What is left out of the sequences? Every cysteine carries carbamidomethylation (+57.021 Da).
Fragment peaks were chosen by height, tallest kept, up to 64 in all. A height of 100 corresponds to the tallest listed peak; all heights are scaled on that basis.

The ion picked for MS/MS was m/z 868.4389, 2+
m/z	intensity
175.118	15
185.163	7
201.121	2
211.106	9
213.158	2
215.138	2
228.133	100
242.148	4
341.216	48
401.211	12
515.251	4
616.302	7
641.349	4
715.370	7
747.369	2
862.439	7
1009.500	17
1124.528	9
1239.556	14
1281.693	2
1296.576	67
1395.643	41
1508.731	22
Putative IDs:
1. VQIVGDDFFVTNPER	50%
2. VQLVGDDFFVTNPER	50%
Observed mass: 1734.863 Da
Peaks accounted for, taking the likeliest candidate: 175.118 y1 | 185.163 internal IV-28 | 201.121 internal VT | 211.106 b2-17 | 213.158 internal IV | 228.133 b2 | 242.148 internal QI | 341.216 b3 | 401.211 y3 | 515.251 y4 | 616.302 y5 | 715.370 y6 | 862.439 y7 | 1009.500 y8 | 1124.528 y9 | 1239.556 y10 | 1296.576 y11 | 1395.643 y12 | 1508.731 y13

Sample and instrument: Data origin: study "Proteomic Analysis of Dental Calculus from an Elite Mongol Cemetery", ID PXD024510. Experimental condition: organism: Homo sapiens; material: dental calculus (archaeological); extract: SP3 protein extraction, trypsin digest. The proteins had been digested by trypsin. Run on Q Exactive.